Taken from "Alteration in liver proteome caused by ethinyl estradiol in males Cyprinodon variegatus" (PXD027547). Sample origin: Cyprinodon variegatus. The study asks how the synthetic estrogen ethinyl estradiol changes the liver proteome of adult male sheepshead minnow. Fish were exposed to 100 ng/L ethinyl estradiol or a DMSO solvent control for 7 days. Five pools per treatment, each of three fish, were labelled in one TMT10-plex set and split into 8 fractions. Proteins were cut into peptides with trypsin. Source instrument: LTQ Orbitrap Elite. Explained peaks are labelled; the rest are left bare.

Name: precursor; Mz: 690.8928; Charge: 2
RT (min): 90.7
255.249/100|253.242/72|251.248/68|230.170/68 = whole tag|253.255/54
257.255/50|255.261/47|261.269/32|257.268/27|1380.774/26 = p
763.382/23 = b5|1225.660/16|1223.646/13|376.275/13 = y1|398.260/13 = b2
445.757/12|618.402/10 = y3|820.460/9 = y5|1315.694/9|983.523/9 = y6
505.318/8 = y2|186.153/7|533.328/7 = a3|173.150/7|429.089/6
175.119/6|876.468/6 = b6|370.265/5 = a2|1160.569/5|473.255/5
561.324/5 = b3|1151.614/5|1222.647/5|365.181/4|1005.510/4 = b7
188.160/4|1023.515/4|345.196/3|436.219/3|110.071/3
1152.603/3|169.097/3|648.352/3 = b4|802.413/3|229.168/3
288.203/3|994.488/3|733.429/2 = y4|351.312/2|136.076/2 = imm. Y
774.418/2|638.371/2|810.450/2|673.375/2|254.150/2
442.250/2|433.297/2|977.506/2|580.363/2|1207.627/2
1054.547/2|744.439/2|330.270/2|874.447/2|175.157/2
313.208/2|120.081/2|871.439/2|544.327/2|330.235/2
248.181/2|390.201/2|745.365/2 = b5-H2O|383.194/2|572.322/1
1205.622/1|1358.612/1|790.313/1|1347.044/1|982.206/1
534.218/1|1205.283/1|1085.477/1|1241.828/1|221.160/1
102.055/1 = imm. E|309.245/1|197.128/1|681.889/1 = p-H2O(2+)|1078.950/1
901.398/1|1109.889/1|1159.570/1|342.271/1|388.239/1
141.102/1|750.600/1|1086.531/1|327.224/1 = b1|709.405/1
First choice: (tmt)-PAYSDLEK(tmt) (90%)
Modified residues: a TMT 6/10/11-plex tag on the N-terminus and a TMT 6/10/11-plex tag on K8
Chemical formula: C57[13C]8H103N11[15N]2O19
Calculated monoisotopic mass: 1379.7702 Da
Share of listed intensity explained: 25%
Bonds covered: 7 of 7
Protein's organism: Cyprinodon variegatus
Measured neutral mass: 1379.771 Da
Residues whose order the peaks leave open: none